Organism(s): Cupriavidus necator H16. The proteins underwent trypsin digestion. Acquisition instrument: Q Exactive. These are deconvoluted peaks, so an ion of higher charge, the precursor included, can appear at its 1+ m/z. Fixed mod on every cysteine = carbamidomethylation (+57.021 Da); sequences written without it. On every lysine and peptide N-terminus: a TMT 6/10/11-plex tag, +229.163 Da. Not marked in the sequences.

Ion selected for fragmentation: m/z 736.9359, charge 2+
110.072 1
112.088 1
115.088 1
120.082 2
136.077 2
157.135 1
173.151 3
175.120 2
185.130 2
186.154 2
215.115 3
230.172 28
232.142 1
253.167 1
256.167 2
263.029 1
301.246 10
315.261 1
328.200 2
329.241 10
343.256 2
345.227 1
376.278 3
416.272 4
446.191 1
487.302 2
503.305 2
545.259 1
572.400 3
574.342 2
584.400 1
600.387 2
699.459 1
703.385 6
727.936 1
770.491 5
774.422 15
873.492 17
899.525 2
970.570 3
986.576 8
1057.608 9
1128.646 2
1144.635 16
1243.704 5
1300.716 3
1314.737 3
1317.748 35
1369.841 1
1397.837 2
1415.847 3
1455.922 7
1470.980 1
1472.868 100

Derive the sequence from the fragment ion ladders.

A precursor at m/z 736.9359 with charge 2+ means a neutral mass of 1471.857 Da.

Here is the y series, read from the C-terminus and starting from water plus a proton (19.018):
y2 232.142: +213.124 = a gap (could be G + R, or N + V, in either order)
y3 345.227: +113.085 = L/I
y5 487.302: +142.075 = tentatively A + A
y6 600.387: +113.085 = L/I
y7 699.459: +99.072 = V
y8 770.491: +71.032 = A
y10 970.570: +200.079 = a gap (could be A + E, in either order)
y12 1144.635: +174.065 = tentatively S + S
Last y -> MH+ (whole peptide): 328.23 = V with the terminal +229.16

From the N-terminus, the b series, with one proton (1.007) as its origin:
b1 329.241: +328.234 = V with the terminal +229.16
b2 416.272: +87.031 = S
b3 503.305: +87.033 = S
b4 574.342: +71.037 = A
b5 703.385: +129.043 = E
b6 774.422: +71.037 = A
b7 873.492: +99.070 = V
b8 986.576: +113.084 = L/I
b9 1057.608: +71.032 = A
b10 1128.646: +71.038 = A
b12 1397.837: +269.191 = a gap (could be L/I + R, in either order)
From the final b ion to the full peptide (MH+, water subtracted): 57.02 = G

From b 1397.837, y 232.142 and the neutral mass: 156.11 = R

The peptide in the match is VSSAEAVLAALRG, at 1471.856 Da by calculation. The ladders do not distinguish L from I.

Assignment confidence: confident
What each peak is: [(112.088, "R-NH3 immonium"), (215.115, "y2-NH3"), (230.172, "cleaved tag"), (232.142, "y2"), (256.167, "internal LAA"), (301.246, "a1"), (328.200, "y3-NH3"), (329.241, "b1"), (345.227, "y3"), (416.272, "b2"), (487.302, "y5"), (503.305, "b3"), (574.342, "b4"), (600.387, "y6"), (699.459, "y7"), (703.385, "b5"), (727.936, "prec-H2O(2+)"), (770.491, "y8"), (774.422, "b6"), (873.492, "b7"), (970.570, "y10"), (986.576, "b8"), (1057.608, "b9"), (1128.646, "b10"), (1144.635, "y12"), (1369.841, "a12"), (1397.837, "b12"), (1472.868, "prec")]